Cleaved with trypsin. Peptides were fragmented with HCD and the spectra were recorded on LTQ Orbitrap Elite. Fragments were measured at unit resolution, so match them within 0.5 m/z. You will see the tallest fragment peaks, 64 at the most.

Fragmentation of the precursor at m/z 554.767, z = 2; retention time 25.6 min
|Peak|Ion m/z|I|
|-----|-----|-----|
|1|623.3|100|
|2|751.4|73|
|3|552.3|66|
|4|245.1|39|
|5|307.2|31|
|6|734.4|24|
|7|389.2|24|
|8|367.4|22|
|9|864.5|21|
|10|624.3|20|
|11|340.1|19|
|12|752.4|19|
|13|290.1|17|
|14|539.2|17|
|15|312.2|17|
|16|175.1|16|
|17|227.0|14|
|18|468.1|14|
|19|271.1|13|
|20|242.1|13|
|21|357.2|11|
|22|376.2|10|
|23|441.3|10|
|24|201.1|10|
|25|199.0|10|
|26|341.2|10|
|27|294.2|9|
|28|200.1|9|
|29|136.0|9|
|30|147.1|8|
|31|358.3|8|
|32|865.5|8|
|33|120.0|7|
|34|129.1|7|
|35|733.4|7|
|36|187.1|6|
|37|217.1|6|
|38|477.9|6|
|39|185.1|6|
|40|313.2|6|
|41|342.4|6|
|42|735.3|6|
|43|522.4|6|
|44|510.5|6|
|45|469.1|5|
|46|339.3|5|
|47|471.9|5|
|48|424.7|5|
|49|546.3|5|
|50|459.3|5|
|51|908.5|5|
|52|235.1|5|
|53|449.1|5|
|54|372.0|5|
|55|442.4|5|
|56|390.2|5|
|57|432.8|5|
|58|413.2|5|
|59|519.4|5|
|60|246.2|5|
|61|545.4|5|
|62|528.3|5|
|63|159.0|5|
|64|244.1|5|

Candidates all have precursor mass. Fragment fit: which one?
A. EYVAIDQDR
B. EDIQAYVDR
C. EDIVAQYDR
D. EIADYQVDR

B, sequence EDIQAYVDR. b and y ions matched in the spectrum: 2 for A, 12 for B, 9 for C and 3 for D.

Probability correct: 99%
Fragment annotation: immonium Y at 136.0, y(1) at 175.1, a(2) at 217.1, b(2)-H2O at 227.0, b(2) at 245.1, y(2) at 290.1, y(5)^2 at 312.2, b(3)-H2O at 340.1, y(6)-H2O^2 at 367.4, y(6)^2 at 376.2, y(3) at 389.2, y(3) M+1 at 390.2, y(7)^2 at 432.8, b(5)-H2O at 539.2, y(4) at 552.3, y(5) at 623.3, y(5) M+1 at 624.3, y(6)-H2O at 733.4, y(6)-NH3 at 734.4, y(6)-NH3 M+1 at 735.3, y(6) at 751.4, y(6) M+1 at 752.4, y(7) at 864.5, y(7) M+1 at 865.5